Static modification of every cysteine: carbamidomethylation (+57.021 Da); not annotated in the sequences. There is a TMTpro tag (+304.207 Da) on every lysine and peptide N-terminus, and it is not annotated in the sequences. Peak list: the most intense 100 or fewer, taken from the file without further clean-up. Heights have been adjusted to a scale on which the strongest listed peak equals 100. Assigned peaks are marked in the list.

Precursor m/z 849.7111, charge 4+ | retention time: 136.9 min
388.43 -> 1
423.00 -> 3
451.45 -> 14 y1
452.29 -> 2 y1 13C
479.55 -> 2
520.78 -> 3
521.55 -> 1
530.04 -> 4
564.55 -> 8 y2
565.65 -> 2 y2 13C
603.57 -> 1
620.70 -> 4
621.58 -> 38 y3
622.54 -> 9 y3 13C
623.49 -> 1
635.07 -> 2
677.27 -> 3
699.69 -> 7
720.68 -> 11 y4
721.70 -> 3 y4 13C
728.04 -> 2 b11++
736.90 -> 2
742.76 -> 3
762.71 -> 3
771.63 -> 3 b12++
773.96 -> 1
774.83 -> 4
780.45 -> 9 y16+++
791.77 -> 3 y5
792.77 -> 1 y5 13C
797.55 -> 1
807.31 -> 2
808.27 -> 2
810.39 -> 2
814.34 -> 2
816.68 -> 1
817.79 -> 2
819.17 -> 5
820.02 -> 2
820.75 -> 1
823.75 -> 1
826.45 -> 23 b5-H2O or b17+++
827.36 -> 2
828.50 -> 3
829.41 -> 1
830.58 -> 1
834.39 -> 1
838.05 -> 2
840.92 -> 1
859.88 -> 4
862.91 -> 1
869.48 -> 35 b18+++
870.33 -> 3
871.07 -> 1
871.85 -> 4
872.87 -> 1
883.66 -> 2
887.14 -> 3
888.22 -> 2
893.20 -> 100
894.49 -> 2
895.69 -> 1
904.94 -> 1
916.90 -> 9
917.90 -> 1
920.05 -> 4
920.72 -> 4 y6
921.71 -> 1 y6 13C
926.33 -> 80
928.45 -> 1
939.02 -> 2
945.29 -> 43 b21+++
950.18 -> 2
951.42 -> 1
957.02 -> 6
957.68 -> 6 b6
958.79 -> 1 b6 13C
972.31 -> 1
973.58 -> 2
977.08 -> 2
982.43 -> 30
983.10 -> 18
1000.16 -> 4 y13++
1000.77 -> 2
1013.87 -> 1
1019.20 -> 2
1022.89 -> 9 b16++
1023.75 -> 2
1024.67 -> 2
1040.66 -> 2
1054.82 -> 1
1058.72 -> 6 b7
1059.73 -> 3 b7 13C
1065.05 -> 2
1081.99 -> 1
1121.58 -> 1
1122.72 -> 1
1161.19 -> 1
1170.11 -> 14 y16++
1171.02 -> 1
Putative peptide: GHDDDLTPLEGSLEEMKEAVGLK
Confidence in the match: near certain, 99%
Modified residues: only the fixed ones; Elemental formula: C129[13C]21H246N30[15N]6O49S; Calculated mass: 3394.8112 Da; Precursor error: +1.2 ppm; Bond coverage: 12 of 22; Protein: Microcephalin (MCPH1, Q8NEM0); Residues: 537-559; Protein's organism: Homo sapiens; Stretches of unproven order: G1-L6, P8-E10, L13-M16

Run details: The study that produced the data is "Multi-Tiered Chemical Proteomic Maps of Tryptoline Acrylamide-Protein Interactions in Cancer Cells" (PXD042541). This sample is of Homo sapiens origin. The study maps protein targets of stereochemically defined, alkyne-tagged tryptoline acrylamide electrophiles (stereoprobes) in human cancer cells. It combines protein-directed and cysteine-directed activity-based protein profiling of compound-treated cells. Each run appears to combine several compound treatments in one multiplexed sample. Sample details: strain: Ramos; material: cells. The proteins underwent trypsin digestion. How were the ions fragmented? By CID. The fragment scans are low resolution (about ±0.5 m/z).